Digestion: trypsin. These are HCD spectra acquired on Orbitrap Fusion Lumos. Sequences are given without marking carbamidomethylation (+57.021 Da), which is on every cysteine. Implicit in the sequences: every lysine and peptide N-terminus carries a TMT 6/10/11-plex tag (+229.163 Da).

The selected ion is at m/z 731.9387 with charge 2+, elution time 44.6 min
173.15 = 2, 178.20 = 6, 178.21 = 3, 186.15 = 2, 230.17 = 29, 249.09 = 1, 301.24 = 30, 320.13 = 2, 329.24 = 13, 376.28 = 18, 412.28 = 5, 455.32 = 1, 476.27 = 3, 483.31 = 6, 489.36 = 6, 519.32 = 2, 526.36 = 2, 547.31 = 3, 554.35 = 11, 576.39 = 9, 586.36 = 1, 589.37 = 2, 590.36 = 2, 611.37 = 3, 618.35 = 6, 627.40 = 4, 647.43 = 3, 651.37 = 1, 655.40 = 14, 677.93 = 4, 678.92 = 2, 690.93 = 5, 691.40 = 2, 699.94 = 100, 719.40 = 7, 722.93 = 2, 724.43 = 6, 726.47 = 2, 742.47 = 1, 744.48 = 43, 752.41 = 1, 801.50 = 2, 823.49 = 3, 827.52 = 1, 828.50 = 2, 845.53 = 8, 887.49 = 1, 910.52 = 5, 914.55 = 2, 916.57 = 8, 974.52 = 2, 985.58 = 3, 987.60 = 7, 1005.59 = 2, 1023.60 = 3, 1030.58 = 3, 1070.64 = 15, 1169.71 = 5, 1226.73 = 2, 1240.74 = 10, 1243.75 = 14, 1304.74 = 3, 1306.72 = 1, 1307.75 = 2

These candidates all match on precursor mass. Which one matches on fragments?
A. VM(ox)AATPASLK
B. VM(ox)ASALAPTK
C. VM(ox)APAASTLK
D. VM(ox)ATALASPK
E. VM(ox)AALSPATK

Select A (VM(ox)AATPASLK).

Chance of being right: 0.99
Annotation: y1 (376.28) | y2 (489.36) | y3 (576.39) | y4 (647.43) | y5 (744.48) | y6 (845.53) | y7 (916.57) | y8 (987.60) | b1 (329.24) | b2 (476.27) | b3 (547.31) | b4 (618.35) | b5 (719.40) | b7 (887.49) | b8 (974.52) | y5-18 (726.47) | y6-18 (827.52) | y6-17 (828.50) | y9-64 (1070.64) | b2-64 (412.28) | b3-64 (483.31) | b4-64 (554.35) | b5-64 (655.40) | b7-64 (823.49) | b8-64 (910.52) | b9-64 (1023.60) | a1 (301.24) | a3 (519.32) | a5 (691.40) | p-64^2+ (699.94) | p-18^2+ (722.93) | whole tag (230.17)